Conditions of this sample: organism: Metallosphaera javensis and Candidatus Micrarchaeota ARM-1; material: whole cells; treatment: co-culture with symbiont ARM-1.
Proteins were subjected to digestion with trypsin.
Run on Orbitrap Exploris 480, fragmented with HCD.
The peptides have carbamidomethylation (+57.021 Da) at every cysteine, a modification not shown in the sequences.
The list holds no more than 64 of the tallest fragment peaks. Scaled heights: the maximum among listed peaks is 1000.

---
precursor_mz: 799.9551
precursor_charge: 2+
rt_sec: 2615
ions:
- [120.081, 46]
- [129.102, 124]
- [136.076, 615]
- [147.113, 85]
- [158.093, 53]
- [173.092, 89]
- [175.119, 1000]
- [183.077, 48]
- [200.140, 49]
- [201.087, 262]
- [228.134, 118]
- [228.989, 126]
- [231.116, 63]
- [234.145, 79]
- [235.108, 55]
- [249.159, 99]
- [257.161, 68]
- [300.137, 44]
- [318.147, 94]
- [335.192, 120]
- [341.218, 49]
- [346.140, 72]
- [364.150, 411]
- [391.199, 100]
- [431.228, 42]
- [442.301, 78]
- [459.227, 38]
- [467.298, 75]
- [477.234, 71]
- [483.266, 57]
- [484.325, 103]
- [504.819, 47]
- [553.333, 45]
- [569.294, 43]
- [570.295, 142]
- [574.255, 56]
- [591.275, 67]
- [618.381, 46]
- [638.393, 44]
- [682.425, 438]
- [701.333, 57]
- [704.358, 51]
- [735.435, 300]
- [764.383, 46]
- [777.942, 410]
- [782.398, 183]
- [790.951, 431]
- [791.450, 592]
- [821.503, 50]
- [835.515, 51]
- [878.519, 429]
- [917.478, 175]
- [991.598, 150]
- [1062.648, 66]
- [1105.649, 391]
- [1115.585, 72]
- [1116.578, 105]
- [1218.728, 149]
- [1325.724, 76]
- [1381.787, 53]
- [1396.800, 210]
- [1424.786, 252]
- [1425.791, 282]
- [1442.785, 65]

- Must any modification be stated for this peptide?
  No, nothing to report.

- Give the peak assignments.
  175.119 y1 +R; 484.325 y4 +PLV; 682.425 y6 +PT; 504.819 y9^2 +IGR; 618.381 y11^2 +IN; 735.435 y13^2 +AY; 201.087 b2 +EA; 364.150 b3 +Y; 477.234 b4 +I; 591.275 b5 +N; 704.358 b6 +I; 917.478 b8 +GR; 1115.585 b10 +PT; 1325.724 b12 +PL; 1424.786 b13 +V; 158.093 y1-NH3; 257.161 y2-NH3; 467.298 y4-NH3; 821.503 y7-NH3; 878.519 y8-NH3; 991.598 y9-NH3; 1105.649 y10-NH3; 553.333 y10-NH3^2; 1218.728 y11-NH3; 1381.787 y12-NH3; 183.077 b2-H2O; 346.140 b3-H2O; 459.227 b4-H2O; 574.255 b5-NH3; 173.092 a2; 1396.800 a13; 790.951 precursor-H2O^2; 791.450 precursor-NH3^2; 200.140 int(IN-CO); 228.134 int(IN); 235.108 int(AY); 341.218 int(INI); 391.199 int(YIN); 136.076 Imm-Y; 1425.791 b13+i

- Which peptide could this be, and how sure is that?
  EAYINIGRPTPLVR (high)